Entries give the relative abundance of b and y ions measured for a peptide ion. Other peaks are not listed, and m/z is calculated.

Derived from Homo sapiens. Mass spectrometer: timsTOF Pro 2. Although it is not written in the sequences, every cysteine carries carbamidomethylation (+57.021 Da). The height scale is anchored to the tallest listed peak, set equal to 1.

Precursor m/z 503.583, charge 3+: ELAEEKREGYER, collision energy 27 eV
243.134 0.070 = b2
405.199 0.064 = y6^2
443.214 0.062 = b4
469.246 0.047 = y7^2
493.251 0.098 = b8^2
524.246 0.042 = y4
533.767 0.524 = y8^2
572.256 0.068 = b5
598.289 0.219 = y9^2
603.293 0.059 = b10^2
633.807 1.000 = y10^2
653.289 0.072 = y5
667.815 0.081 = b11^2
690.349 0.146 = y11^2
700.351 0.043 = b6

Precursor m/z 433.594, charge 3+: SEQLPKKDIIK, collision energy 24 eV
217.082 0.259 = b2
260.197 0.234 = y2
345.140 0.146 = b3
372.753 0.141 = y6^2
373.281 0.130 = y3
406.237 0.358 = b7^2
421.279 0.303 = y7^2
477.821 0.289 = y8^2
488.308 0.358 = y4
520.293 0.171 = b9^2
541.850 0.380 = y9^2
555.277 0.187 = b5
576.835 0.130 = b10^2
606.372 1.000 = y10^2
616.403 0.209 = y5
744.498 0.303 = y6
841.551 0.601 = y7
926.494 0.207 = b8
954.635 0.058 = y8
1039.578 0.105 = b9

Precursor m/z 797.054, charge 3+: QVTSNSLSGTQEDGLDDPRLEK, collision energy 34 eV
321.700 0.516 = y5^2
416.214 0.454 = b4
642.393 0.577 = y5
786.879 0.085 = y14^2
830.395 1.000 = y15^2
886.937 0.469 = y16^2
987.474 0.446 = y18^2
1030.990 0.569 = y19^2
1081.514 0.516 = y20^2
1414.681 0.315 = y12

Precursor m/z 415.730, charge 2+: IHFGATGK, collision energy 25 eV
204.134 0.103 = y2
251.150 0.179 = b2
305.182 0.134 = y3
376.219 0.207 = y4
398.219 0.150 = b3
433.241 0.355 = y5
455.240 0.077 = b4
526.277 0.119 = b5
580.309 1.000 = y6
627.325 0.096 = b6
684.346 0.117 = b7
717.368 0.181 = y7